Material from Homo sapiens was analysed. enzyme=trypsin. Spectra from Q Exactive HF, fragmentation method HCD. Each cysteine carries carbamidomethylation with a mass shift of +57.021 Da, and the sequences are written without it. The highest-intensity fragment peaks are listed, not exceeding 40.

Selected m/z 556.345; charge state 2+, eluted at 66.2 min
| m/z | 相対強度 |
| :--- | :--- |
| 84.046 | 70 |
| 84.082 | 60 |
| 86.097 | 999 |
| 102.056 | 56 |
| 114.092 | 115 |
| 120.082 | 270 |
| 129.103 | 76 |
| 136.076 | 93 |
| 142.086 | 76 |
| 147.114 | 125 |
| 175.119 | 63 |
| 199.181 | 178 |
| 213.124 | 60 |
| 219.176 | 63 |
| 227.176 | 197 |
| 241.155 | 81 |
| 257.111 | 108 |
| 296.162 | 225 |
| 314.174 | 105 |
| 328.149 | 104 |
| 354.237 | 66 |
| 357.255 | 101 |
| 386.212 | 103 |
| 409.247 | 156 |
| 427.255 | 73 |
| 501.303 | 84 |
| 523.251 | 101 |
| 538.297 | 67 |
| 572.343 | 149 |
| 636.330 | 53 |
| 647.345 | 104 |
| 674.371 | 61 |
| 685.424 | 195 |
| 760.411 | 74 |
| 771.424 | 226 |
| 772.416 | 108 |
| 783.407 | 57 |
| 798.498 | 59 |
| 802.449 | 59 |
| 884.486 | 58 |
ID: (fo)-ALTLIAGSPLK (confidence 0.85)
Elemental formula: C51H90N12O15; Theoretical neutral mass: 1110.6649 Da; Explained intensity: 56%; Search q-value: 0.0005; Measured neutral mass: 1110.675 Da
Labelled peaks: 84.082: immonium K-NH3, 86.097: immonium L/I, 129.103: y1-H2O, 147.114: y1, 199.181: int(LI-CO), 213.124: b2, 227.176: int(LI), 296.162: b3-H2O, 314.174: b3, 357.255: y3, 409.247: b4-H2O, 427.255: b4, 501.303: y5, 572.343: y6, 685.424: y7, 798.498: y8